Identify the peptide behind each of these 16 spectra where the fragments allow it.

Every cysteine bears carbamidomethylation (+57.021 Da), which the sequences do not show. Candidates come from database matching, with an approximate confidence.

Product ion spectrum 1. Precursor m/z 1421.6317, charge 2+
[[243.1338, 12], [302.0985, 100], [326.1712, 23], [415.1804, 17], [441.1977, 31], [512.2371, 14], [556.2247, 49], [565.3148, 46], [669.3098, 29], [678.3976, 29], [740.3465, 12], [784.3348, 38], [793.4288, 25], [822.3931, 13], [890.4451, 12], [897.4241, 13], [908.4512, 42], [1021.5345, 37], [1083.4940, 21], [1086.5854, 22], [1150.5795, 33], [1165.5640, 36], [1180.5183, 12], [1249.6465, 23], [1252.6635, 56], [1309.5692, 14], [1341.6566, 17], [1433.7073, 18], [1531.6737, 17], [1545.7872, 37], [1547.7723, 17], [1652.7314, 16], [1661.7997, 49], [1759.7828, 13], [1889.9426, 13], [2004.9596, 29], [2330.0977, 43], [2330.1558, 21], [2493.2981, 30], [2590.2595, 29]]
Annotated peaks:
- 243.1338: y2-H2O
- 302.0985: b3
- 326.1712: int. PVE
- 415.1804: b4
- 441.1977: int. PVED
- 512.2371: b5
- 556.2247: int. PVEDD
- 565.3148: y5
- 669.3098: int. PVEDDI
- 678.3976: y6
- 740.3465: b7
- 793.4288: y7
- 890.4451: y8-H2O
- 908.4512: y8
- 1021.5345: y9
- 1083.4940: b10
- 1150.5795: y10
- 1165.5640: y21-H3PO4 2+
- 1249.6465: y11
- 1433.7073: y13-H3PO4
- 1531.6737: y13
- 1661.7997: y15-H3PO4
- 1759.7828: y15
- 2004.9596: y18-H3PO4
- 2330.0977: y21-H3PO4
Ranking:
1) DGELPVEDDIDLS[Phospho]DVELDDLGK[Label:2H(4)]DEL - 99%
Calculated mass: 2841.2518 Da
Precursor error: -1.0 ppm
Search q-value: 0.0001

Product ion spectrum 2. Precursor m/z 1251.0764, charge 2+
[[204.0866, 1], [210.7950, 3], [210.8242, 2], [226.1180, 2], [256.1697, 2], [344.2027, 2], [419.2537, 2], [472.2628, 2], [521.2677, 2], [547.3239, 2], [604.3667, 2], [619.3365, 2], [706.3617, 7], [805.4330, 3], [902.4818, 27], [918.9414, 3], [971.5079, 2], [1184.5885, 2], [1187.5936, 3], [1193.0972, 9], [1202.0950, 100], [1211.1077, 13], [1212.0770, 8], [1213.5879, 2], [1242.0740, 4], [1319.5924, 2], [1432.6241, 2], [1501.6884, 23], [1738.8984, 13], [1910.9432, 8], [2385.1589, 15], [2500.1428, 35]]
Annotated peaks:
- 344.2027: y2
- 472.2628: y3
- 619.3365: y4
- 706.3617: y5
- 805.4330: y6
- 902.4818: y7
- 918.9414: y14 2+
- 971.5079: y8-H3PO4
- 1202.0950: precursor-H3PO4 2+
- 1242.0740: precursor-H2O 2+
- 1319.5924: b11
- 1501.6884: b13-H3PO4
- 1738.8984: y14-H3PO4
- 1910.9432: y16-H3PO4
Ranking:
1) SIYEGDESFR[Label:13C(6)]ELS[Phospho]PVSFQYR[Label:13C(6)] - 99%
Calculated mass: 2500.1350 Da
Precursor error: +1.3 ppm
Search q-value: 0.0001

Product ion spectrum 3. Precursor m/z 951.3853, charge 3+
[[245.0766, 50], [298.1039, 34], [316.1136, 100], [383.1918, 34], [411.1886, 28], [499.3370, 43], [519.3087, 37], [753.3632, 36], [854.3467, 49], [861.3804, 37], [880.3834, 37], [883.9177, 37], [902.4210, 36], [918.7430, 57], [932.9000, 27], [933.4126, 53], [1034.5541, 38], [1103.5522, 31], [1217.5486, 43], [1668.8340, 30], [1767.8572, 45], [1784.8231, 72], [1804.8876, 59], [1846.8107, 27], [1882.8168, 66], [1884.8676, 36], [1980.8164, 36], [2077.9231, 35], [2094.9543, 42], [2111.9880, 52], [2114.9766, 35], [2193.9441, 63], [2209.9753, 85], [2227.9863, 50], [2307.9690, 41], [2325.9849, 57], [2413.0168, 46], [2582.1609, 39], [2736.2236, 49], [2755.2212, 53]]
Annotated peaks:
- 245.0766: b2
- 298.1039: b3-H2O
- 316.1136: b3
- 411.1886: b4-H2O
- 499.3370: y4
- 753.3632: y6
- 854.3467: b8-H2O
- 918.7430: precursor-H3PO4 3+
- 1034.5541: y9
- 1103.5522: y10-H3PO4
- 1882.8168: y17-H3PO4
- 1980.8164: y17
- 2325.9849: y21-H3PO4
Ranking:
1) EDALDDNVSSSS[Phospho]VHDS[Phospho]PLASS[Phospho]PVRK - 40%
2) EDALDDNVSSS[Phospho]SVHDS[Phospho]PLASS[Phospho]PVRK - 15%
3) EDALDDNVSS[Phospho]SSVHDS[Phospho]PLASS[Phospho]PVRK - 10%
4) EDALDDNVSSSS[Phospho]VHDS[Phospho]PLAS[Phospho]SPVRK - 5%

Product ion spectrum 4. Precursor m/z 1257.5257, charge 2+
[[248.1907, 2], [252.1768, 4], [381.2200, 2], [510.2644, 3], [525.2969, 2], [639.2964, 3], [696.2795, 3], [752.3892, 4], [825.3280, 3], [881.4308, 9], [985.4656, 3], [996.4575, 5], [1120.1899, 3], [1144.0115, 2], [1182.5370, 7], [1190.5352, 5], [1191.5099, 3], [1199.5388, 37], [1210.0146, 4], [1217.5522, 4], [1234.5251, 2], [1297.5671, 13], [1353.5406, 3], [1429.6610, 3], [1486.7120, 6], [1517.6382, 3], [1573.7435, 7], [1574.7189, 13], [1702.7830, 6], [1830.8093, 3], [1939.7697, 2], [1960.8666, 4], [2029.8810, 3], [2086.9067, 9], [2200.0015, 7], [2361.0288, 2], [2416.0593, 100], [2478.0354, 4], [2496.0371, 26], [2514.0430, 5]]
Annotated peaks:
- 252.1768: y2
- 381.2200: y3
- 510.2644: y4
- 752.3892: y6
- 881.4308: y7
- 996.4575: y8
- 1144.0115: y20-H3PO4 2+
- 1182.5370: y9
- 1297.5671: y10
- 1486.7120: y12
- 1573.7435: y13
- 1702.7830: y14
- 1960.8666: y16
- 2029.8810: y17-H3PO4
- 2086.9067: y18-H3PO4
- 2200.0015: y19-H3PO4
- 2514.0430: precursor
Ranking:
1) ESLGS[Phospho]EEESGK[Label:2H(4)]DWDELEEEAR[Label:13C(6)] - 80%
2) ES[Phospho]LGSEEESGK[Label:2H(4)]DWDELEEEAR[Label:13C(6)] - 15%

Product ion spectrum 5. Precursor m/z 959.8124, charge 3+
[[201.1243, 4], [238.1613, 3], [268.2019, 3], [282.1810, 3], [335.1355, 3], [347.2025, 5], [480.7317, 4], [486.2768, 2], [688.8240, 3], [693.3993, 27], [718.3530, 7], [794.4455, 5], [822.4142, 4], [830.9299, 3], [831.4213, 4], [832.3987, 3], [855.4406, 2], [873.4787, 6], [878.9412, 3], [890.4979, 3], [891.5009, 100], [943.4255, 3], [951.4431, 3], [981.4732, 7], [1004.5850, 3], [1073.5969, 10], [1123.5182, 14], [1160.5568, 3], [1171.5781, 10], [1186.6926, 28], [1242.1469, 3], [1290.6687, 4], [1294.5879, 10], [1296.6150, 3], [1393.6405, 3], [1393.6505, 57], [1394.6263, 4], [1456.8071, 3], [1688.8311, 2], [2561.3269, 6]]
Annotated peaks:
- 201.1243: b2
- 238.1613: y2
- 335.1355: int. YGN
- 347.2025: y7 2+
- 693.3993: y7
- 794.4455: y8
- 873.4787: y9-H2O
- 891.5009: y9
- 1004.5850: y10
- 1073.5969: y11-H3PO4
- 1160.5568: b12
- 1171.5781: y11
- 1186.6926: y12-H3PO4
- 1456.8071: y15-H3PO4
- 1688.8311: b17-H2O
Ranking:
1) VTPPPGSGPQNQYGNVLS[Phospho]LPTPTSGLGR[Label:13C(6)] - 90%
Calculated mass: 2876.4165 Da
Precursor error: -0.4 ppm
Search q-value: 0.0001

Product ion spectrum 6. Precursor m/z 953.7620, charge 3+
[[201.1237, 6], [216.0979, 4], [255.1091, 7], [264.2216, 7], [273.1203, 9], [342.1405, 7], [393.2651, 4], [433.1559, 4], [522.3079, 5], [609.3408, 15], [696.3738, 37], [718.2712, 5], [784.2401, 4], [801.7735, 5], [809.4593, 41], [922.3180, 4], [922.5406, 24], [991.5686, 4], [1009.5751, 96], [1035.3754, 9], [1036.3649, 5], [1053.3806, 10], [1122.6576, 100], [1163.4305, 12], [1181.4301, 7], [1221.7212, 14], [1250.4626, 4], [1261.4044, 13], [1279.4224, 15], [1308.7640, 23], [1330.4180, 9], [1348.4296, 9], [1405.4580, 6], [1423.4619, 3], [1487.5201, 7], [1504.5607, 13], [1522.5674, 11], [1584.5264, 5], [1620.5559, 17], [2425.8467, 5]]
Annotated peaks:
- 201.1237: int. IS
- 216.0979: int. QS
- 255.1091: int. QSG-H2O
- 264.2216: y2
- 273.1203: int. QSG
- 393.2651: y3
- 433.1559: int. SSEE
- 522.3079: y4
- 609.3408: y5
- 696.3738: y6
- 784.2401: b7
- 809.4593: y7
- 922.5406: y8
- 991.5686: y9-H2O
- 1009.5751: y9
- 1053.3806: b10-H3PO4
- 1122.6576: y10
- 1181.4301: b11-H3PO4
- 1221.7212: y11
- 1261.4044: b11-H2O
- 1279.4224: b11
- 1308.7640: y12
- 1348.4296: b12-H2O
- 1405.4580: b13-H2O
- 1423.4619: b13
- 1620.5559: b15-H2O
Ranking:
1) EDDDGDHSS[Phospho]LQSGQSVISLLSSEELK[Label:2H(4)] - 55%
2) EDDDGDHS[Phospho]SLQSGQSVISLLSSEELK[Label:2H(4)] - 45%

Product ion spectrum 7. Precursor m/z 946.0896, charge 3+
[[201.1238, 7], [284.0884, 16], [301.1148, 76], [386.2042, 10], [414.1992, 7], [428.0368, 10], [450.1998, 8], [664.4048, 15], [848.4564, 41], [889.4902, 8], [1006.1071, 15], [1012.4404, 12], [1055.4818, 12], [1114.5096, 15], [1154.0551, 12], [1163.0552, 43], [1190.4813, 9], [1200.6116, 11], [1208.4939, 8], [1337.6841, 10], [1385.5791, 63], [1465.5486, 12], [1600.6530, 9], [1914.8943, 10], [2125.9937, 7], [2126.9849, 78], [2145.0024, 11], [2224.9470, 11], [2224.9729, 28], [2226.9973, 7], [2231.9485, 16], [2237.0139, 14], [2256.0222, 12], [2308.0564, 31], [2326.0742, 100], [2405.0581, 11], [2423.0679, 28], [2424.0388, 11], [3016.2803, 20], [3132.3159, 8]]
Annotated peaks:
- 201.1238: int. SL
- 284.0884: b3-NH3
- 301.1148: b3
- 386.2042: a4
- 414.1992: b4
- 889.4902: y7
- 1163.0552: y20-H3PO4 2+
- 1337.6841: y11-H3PO4
- 1914.8943: y16-H3PO4
- 2126.9849: y18-H3PO4
- 2224.9729: y18
- 2405.0581: y20-H2O
- 2423.0679: y20
Ranking:
1) GQDLPTPDQDNGYHS[Phospho]LEEEHSLLR[Label:13C(6)] - 75%
2) GQDLPTPDQDNGYHSLEEEHS[Phospho]LLR[Label:13C(6)] - 15%

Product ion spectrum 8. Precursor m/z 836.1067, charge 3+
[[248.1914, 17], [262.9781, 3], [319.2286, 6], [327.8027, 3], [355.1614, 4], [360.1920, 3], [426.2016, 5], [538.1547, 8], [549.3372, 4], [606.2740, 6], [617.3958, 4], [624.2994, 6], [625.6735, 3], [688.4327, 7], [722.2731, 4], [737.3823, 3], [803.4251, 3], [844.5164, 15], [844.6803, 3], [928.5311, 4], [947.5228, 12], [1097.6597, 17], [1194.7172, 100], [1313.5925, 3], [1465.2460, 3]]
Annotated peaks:
- 248.1914: y2
- 319.2286: y3
- 538.1547: b5
- 549.3372: y13 2+
- 617.3958: y7
- 624.2994: b7-H3PO4
- 688.4327: y8
- 722.2731: b7
- 737.3823: b8-H3PO4
- 844.5164: y10
- 928.5311: y20 2+
- 1097.6597: y13
- 1194.7172: y14
Ranking:
1) T[Phospho]PSGDLAITEK[Label:2H(4)]DPPGVGVAGVAAAPK[Label:2H(4)] - 65%
2) TPS[Phospho]GDLAITEK[Label:2H(4)]DPPGVGVAGVAAAPK[Label:2H(4)] - 25%

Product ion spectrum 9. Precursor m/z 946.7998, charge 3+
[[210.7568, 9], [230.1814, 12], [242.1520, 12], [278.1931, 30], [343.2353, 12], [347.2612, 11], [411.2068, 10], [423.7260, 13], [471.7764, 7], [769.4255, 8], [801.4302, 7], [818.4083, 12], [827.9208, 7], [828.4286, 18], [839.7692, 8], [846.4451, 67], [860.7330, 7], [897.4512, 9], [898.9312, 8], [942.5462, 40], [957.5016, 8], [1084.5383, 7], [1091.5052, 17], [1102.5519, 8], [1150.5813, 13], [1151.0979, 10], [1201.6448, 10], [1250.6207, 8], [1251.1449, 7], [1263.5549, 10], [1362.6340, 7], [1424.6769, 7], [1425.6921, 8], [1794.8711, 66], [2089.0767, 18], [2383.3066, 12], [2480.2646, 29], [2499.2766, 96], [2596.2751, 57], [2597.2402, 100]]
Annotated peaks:
- 230.1814: int. PK[Label:2H(4)]
- 242.1520: b2
- 278.1931: y2
- 423.7260: y8 2+
- 828.4286: y8-H2O
- 846.4451: y8
- 1250.6207: y22 2+
- 2089.0767: y19
- 2499.2766: y23-H3PO4
- 2597.2402: y23
Ranking:
1) LQPPFS[Phospho]PHPTLLSST[Phospho]PK[Label:2H(4)]PPGTSEPR[Label:13C(6)] - 25%
2) LQPPFS[Phospho]PHPTLLSS[Phospho]TPK[Label:2H(4)]PPGTSEPR[Label:13C(6)] - 10%
3) LQPPFS[Phospho]PHPTLLS[Phospho]STPK[Label:2H(4)]PPGTSEPR[Label:13C(6)] - 10%
4) LQPPFSPHPTLLSS[Phospho]T[Phospho]PK[Label:2H(4)]PPGTSEPR[Label:13C(6)] - 10%

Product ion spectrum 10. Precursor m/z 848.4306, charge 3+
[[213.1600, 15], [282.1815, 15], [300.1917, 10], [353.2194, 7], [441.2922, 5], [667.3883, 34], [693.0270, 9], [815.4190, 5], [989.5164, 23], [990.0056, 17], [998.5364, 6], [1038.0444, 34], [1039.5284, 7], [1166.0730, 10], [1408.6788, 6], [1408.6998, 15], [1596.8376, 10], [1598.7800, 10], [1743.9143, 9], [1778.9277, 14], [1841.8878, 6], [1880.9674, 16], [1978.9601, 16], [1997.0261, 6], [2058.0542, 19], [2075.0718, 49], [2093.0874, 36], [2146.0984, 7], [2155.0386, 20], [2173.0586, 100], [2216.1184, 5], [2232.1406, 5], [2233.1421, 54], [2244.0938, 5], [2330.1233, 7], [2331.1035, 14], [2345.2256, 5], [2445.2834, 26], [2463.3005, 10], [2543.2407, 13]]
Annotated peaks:
- 213.1600: b2
- 282.1815: b3-H2O
- 300.1917: b3
- 353.2194: b4-H2O
- 441.2922: y3
- 667.3883: y5
- 989.5164: y16-H3PO4 2+
- 1038.0444: y17-H3PO4 2+
- 1166.0730: y19 2+
- 1596.8376: y13-H3PO4
- 1743.9143: y14-H3PO4
- 1778.9277: b16-H3PO4
- 1841.8878: y14
- 1880.9674: y15-H3PO4
- 1978.9601: y15
- 2075.0718: y17-H3PO4
- 2146.0984: y18-H3PO4
- 2155.0386: y17-H2O
- 2173.0586: y17
- 2233.1421: y19-H3PO4
- 2244.0938: y18
Ranking:
1) VLSAPPHFHFGQTNR[Label:13C(6)]T[Phospho]PEFLR[Label:13C(6)] - 75%
2) VLSAPPHFHFGQT[Phospho]NR[Label:13C(6)]TPEFLR[Label:13C(6)] - 15%

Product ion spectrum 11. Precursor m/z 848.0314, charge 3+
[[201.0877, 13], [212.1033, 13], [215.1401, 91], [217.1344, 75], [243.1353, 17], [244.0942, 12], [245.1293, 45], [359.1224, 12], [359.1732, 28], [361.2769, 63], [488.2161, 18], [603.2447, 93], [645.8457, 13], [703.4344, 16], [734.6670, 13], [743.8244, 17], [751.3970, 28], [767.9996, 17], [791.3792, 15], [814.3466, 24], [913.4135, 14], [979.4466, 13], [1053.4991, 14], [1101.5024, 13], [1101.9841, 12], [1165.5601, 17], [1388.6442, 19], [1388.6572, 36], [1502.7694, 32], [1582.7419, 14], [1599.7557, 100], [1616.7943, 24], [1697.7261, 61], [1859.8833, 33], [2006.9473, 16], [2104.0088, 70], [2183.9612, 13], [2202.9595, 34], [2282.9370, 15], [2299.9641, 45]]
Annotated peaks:
- 212.1033: int. PN
- 215.1401: a2
- 217.1344: int. PF-CO
- 243.1353: b2
- 244.0942: int. NE
- 245.1293: int. PF
- 359.1224: int. NED
- 359.1732: int. PFN
- 361.2769: y3
- 488.2161: int. PFNE
- 603.2447: int. PFNED
- 703.4344: y7
- 743.8244: y13 2+
- 979.4466: y18-H3PO4 2+
- 1101.5024: y20-H3PO4 2+
- 1388.6572: y13-H3PO4
- 1599.7557: y15-H3PO4
- 1697.7261: y15
- 2282.9370: y20-NH3
- 2299.9641: y20
Ranking:
1) EIPFNEDPNPNTHS[Phospho]S[Phospho]GPSTPLK[Label:2H(4)] - 30%
2) EIPFNEDPNPNT[Phospho]HSS[Phospho]GPSTPLK[Label:2H(4)] - 25%
3) EIPFNEDPNPNT[Phospho]HS[Phospho]SGPSTPLK[Label:2H(4)] - 20%

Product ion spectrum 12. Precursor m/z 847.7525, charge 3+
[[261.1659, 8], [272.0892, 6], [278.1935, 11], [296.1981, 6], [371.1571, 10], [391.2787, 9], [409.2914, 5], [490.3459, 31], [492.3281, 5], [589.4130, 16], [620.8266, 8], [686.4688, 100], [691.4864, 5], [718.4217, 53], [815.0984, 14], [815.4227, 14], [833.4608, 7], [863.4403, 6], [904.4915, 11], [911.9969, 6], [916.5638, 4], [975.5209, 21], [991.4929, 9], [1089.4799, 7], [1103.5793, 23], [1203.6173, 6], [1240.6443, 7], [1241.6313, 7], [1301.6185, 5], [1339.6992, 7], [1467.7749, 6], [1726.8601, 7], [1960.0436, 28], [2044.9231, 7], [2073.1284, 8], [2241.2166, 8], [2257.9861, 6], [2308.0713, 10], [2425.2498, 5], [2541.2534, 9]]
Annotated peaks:
- 261.1659: y2-NH3
- 272.0892: b3-H3PO4
- 278.1935: y2
- 371.1571: b4-H3PO4
- 391.2787: y3
- 492.3281: y4
- 620.8266: y11 2+
- 718.4217: y6
- 815.0984: precursor-H3PO4 3+
- 833.4608: y7
- 863.4403: b16-H3PO4 2+
- 904.4915: y8
- 911.9969: y16 2+
- 975.5209: y9
- 991.4929: b9-H3PO4
- 1089.4799: b9
- 1103.5793: y10
- 1240.6443: y11
- 1301.6185: b11
- 1339.6992: y12
- 1960.0436: y17
- 2073.1284: y18
- 2241.2166: y20-H3PO4
- 2541.2534: precursor
Ranking:
1) SDS[Phospho]VIHLQEIVHQAADPETLPR[Label:13C(6)] - 50%
2) S[Phospho]DSVIHLQEIVHQAADPETLPR[Label:13C(6)] - 45%

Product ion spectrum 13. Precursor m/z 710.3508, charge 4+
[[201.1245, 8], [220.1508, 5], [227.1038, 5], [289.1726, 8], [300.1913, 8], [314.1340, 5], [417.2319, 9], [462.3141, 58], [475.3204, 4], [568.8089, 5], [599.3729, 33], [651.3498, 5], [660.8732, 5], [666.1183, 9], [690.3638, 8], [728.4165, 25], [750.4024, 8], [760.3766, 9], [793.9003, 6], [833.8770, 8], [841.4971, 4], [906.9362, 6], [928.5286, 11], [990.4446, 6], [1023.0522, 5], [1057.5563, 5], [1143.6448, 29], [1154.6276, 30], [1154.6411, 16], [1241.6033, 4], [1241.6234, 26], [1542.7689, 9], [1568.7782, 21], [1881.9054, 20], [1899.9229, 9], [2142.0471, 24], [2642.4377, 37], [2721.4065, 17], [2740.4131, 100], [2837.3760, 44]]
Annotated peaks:
- 201.1245: int. SI
- 220.1508: b2
- 227.1038: int. PE
- 289.1726: b3-H3PO4
- 300.1913: y5 2+
- 314.1340: int. PES
- 417.2319: b4-H3PO4
- 462.3141: y4
- 568.8089: y10-H2O 2+
- 599.3729: y5
- 651.3498: y11 2+
- 728.4165: y6
- 750.4024: y13 2+
- 793.9003: b14-H3PO4 2+
- 833.8770: b14-H2O 2+
- 841.4971: y7
- 906.9362: b16-H3PO4 2+
- 928.5286: y8
- 990.4446: b17-H2O 2+
- 1154.6276: y10
- 1241.6234: b11-H3PO4
- 1899.9229: b17-H3PO4
- 2142.0471: b19-H3PO4
Ranking:
1) R[Label:13C(6)]GS[Phospho]QPSTPR[Label:13C(6)]LS[Phospho]PTFPESIEHPLAR[Label:13C(6)] - 50%
2) R[Label:13C(6)]GS[Phospho]QPST[Phospho]PR[Label:13C(6)]LSPTFPESIEHPLAR[Label:13C(6)] - 25%
3) R[Label:13C(6)]GS[Phospho]QPS[Phospho]TPR[Label:13C(6)]LSPTFPESIEHPLAR[Label:13C(6)] - 15%

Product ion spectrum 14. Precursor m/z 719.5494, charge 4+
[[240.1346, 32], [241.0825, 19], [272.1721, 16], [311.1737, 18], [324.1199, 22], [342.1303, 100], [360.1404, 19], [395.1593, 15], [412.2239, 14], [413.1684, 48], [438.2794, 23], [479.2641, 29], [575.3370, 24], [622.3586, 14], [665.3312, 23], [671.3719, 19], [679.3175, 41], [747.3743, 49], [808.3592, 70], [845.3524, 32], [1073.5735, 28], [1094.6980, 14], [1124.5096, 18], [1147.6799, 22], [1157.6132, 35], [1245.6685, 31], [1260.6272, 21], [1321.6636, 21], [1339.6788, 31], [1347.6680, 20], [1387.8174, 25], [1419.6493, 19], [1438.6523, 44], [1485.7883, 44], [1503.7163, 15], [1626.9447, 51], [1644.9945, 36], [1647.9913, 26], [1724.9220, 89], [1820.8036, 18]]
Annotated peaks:
- 438.2794: y4
- 575.3370: y5
- 679.3175: b6
- 808.3592: b7
- 1260.6272: y12-H3PO4
- 1347.6680: y13-H3PO4
Ranking:
1) LHNENAEMDSDSSSSGTET[Phospho]DLHGSLR[Label:13C(6)] - 20%
2) LHNENAEMDSDSSSSGT[Phospho]ETDLHGSLR[Label:13C(6)] - 15%
3) LHNENAEMDSDSSSS[Phospho]GTETDLHGSLR[Label:13C(6)] - 10%

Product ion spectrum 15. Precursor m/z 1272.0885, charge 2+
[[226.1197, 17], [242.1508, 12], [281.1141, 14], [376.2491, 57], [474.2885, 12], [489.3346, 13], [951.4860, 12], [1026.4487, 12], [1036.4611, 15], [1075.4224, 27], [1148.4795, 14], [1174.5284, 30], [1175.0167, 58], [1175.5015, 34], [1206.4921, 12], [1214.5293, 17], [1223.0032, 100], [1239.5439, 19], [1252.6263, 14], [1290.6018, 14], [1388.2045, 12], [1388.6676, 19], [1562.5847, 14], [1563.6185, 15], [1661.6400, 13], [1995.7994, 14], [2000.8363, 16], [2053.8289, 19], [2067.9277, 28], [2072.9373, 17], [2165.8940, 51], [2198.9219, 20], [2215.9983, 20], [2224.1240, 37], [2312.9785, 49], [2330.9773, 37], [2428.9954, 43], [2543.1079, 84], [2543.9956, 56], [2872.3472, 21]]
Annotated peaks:
- 951.4860: y8
- 1036.4611: y19 2+
- 1252.6263: y11
Ranking:
1) MVIQGPSS[Phospho]PQGEAMVTDVLEDQK[Label:2H(4)] - 25%
2) MVIQGPS[Phospho]SPQGEAMVTDVLEDQK[Label:2H(4)] - 5%

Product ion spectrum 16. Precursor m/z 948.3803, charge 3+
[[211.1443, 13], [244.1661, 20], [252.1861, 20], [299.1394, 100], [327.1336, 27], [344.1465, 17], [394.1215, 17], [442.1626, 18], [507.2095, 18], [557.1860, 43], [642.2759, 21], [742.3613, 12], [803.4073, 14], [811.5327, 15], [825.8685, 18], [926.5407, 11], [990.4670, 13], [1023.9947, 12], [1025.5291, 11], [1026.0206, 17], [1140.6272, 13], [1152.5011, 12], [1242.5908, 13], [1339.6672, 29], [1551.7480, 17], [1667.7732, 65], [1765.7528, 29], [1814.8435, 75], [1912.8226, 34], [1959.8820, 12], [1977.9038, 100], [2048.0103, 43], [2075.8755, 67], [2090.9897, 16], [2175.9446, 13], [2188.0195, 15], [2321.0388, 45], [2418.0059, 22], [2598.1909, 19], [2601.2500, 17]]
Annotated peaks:
- 252.1861: y2
- 299.1394: a2
- 327.1336: b2
- 344.1465: int. DDI
- 394.1215: int. YDD
- 442.1626: b3
- 507.2095: int. YDDI
- 557.1860: b4
- 742.3613: y13-H3PO4 2+
- 811.5327: y7
- 825.8685: y14-H3PO4 2+
- 1152.5011: y19-H3PO4 2+
- 1765.7528: y15-H3PO4
- 1912.8226: y16-H3PO4
- 2075.8755: y17-H3PO4
Ranking:
1) YYDDIYFDS[Phospho]DS[Phospho]EDEDR[Label:13C(6)]AVQVTK[Label:2H(4)] - 90%
Calculated mass: 2842.1181 Da
Precursor error: +0.3 ppm

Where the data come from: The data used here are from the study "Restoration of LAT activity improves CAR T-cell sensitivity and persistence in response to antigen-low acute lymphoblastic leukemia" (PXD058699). The analysed material came from Homo sapiens. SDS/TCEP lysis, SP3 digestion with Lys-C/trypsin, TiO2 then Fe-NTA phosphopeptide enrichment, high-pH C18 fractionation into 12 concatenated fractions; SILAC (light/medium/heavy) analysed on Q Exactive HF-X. For digestion, trypsin was used. Instrument of acquisition: Q Exactive HF-X. Peaks come from MaxQuant's processed lists, in which most multiply charged fragments are given as 1+.